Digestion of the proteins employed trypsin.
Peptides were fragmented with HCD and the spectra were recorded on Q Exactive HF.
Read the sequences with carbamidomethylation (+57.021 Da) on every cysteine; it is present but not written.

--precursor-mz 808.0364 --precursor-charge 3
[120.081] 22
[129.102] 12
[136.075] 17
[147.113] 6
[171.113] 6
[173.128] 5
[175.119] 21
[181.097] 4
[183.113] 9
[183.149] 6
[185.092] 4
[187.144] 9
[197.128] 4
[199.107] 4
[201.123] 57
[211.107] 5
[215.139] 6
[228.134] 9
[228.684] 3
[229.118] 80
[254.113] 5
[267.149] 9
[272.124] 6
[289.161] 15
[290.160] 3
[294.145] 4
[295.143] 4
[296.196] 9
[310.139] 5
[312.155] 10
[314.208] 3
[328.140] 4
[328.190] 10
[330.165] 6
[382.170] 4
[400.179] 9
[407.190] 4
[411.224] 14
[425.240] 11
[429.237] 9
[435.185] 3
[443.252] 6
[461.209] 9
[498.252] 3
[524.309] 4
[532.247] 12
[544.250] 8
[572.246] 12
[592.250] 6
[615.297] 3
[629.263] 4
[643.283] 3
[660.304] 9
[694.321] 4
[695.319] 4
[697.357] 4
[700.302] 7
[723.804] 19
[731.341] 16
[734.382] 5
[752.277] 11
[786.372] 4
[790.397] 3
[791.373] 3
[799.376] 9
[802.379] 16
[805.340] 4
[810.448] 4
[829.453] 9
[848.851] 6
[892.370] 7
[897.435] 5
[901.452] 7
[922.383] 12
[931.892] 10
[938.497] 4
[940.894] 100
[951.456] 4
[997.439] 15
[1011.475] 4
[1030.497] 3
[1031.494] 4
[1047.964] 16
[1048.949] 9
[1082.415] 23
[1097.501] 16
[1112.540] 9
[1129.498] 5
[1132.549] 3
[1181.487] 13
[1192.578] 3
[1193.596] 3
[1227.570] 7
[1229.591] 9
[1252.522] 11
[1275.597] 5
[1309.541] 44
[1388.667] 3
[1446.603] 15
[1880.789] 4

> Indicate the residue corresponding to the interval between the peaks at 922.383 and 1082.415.
The gap equals 160.032 and corresponds to cysteine (C) with carbamidomethylation, which has a residue mass of 160.031.

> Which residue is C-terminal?
R, that is, arginine.

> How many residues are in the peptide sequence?
A total of 22 residues.

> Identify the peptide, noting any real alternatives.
{"VEVTLPSSYHGAVCGLCGNMDR": "near certain"}

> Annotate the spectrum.
immonium Y (136.075), int. AV (171.113), y_1 (175.119), int. PS (185.092), int. TL-CO (187.144), int. TL-H2O (197.128), a_2 (201.123), b_2-H2O (211.107), int. TL (215.139), int. GAV (228.134), b_2 (229.118), int. PSS-H2O (254.113), int. PSS (272.124), int. VTL-H2O (296.196), int. EVT-H2O (312.155), int. VTL (314.208), b_3 (328.190), int. EVT (330.165), b_4-H2O (411.224), b_4 (429.237), int. PSSY (435.185), int. EVTL (443.252), b_5-H2O (524.309), int. PSSYH (572.246), y_5 (592.250), int. PSSYHG (629.263), y_13²⁺ (723.804), y_6 (752.277), y_14²⁺ (805.340), y_15²⁺ (848.851), y_16²⁺ (892.370), y_8 (922.383), y_17-H2O²⁺ (931.892), y_17²⁺ (940.894), y_18²⁺ (997.439), y_19²⁺ (1047.964), y_9 (1082.415), y_20²⁺ (1097.501), y_10 (1181.487), y_11 (1252.522), y_12 (1309.541), y_13 (1446.603), y_17 (1880.789)
Probable co-eluting peptide: FFPSSQPIEGTPTEVAAQAGDNR, 3+, precursor 807.05. Ions: y_2 (289.161), b_2 (295.143), y_4 (461.209), y_5 (532.247), y_6 (660.304), b_6 (694.321), y_7 (731.341), b_7 (791.373), y_8 (802.379), y_9 (901.452), y_10 (1030.497)